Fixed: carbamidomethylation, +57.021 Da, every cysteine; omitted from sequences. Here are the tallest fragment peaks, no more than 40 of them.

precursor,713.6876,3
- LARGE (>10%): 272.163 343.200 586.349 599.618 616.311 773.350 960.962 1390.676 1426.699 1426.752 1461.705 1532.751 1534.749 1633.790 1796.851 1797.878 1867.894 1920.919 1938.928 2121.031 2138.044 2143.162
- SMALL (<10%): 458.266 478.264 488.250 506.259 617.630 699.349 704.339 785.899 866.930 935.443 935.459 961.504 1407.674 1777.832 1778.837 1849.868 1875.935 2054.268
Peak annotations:
ion	m/z
b3	272.163
b4	343.200
a5	478.264
b5-H2O	488.250
b5	506.259
y4	586.349
y18-H2O^2+	960.962
y12	1390.676
y13	1461.705
y14	1532.751
y15	1633.790
b18	1778.837
y16	1796.851
y17-H2O	1849.868
y17	1867.894
y18-H2O	1920.919
y18	1938.928
Potential peptides:
1) SLAAYTAACQAAGM[+15.9949]AVKPWR, 0.90
Modifications: oxidation on M14; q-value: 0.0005; Source protein: Fc gamma binding protein (FCGBP, A0AAA9SGY6); Taxon: Bos taurus; Order not shown by the fragments: S1-L2, C9-V16, K17-P18, W19-R20

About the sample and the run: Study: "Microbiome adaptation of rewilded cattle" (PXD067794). The material is from Bos taurus. Conditions of this sample: material: feces; setting: rewilded free-ranging herd, forest and coastal foraging; extract: microbial cell protein, in-gel tryptic digest. The protease used was trypsin. Spectrometer: timsTOF Pro.